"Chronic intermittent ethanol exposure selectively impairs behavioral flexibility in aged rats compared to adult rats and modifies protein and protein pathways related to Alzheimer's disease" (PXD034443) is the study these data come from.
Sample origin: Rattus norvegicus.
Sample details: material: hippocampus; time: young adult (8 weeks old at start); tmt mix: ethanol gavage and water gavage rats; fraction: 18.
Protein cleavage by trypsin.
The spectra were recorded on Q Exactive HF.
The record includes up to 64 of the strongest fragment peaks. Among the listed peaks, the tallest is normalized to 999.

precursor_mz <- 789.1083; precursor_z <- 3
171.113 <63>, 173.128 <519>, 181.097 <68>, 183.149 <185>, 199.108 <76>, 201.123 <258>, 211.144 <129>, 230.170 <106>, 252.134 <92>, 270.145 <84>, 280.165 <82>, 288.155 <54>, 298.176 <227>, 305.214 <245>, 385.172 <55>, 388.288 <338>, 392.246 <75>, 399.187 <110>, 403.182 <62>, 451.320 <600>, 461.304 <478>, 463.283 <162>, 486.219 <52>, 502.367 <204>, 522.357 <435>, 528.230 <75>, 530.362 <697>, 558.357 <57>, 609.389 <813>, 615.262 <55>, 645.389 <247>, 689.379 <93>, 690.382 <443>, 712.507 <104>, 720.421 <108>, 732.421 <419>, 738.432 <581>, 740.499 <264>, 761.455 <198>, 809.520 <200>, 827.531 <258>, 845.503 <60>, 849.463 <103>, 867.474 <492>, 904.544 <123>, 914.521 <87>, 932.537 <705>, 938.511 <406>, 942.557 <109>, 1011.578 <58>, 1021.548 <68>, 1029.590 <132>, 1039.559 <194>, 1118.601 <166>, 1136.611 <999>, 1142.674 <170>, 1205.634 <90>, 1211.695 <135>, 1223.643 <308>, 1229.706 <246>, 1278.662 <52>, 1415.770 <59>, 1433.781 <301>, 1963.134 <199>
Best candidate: SLSDPK[+304.2071]PLSPTAEESAK[+304.2071]
How sure: near certain
Modified residues: a TMTpro tag on K6 and a TMTpro tag on K17
Chemical formula: C91[13C]14H175N21[15N]4O35
Calculated monoisotopic mass: 2364.3034 Da
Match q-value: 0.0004
Source protein: Protein bassoon (Bsn, O88778)
Neutral mass: 2364.303 Da
Order not fixed by the main ion series: S1-L2, P5-K6
Annotated peaks:
y_1	451.32
y_2	522.36
y_3	609.39
y_4	738.43
y_5	867.47
y_6	938.51
y_7	1039.56
y_8	1136.61
y_9	1223.64
y_11	1433.78
y_13	1963.13
b_2	201.12
b_3	288.16
b_4	403.18
b_6	932.54
b_7	1029.59
b_8	1142.67
b_9	1229.71
y_4-H2O	720.42
y_5-H2O	849.46
y_7-H2O	1021.55
y_8-H2O	1118.60
y_9-H2O	1205.63
y_11-H2O	1415.77
b_3-H2O	270.15
b_4-H2O	385.17
b_6-H2O	914.52
b_7-H2O	1011.58
b_9-H2O	1211.70
a_2	173.13
a_6	904.54
internal-PT-CO	171.11
internal-PT-H2O	181.10
internal-PL-CO	183.15
internal-PT	199.11
internal-PL	211.14
internal-PLS-H2O	280.17
internal-PLS	298.18
internal-PTAE	399.19
internal-PK[+304.2071]-CO	502.37
internal-PTAEE	528.23
internal-PK[+304.2071]	530.36
internal-PTAEES	615.26
internal-DPK[+304.2071]	645.39
internal-SDPK[+304.2071]	732.42
internal-PK[+304.2071]PL	740.50
internal-PK[+304.2071]PLS	827.53
whole tag	305.21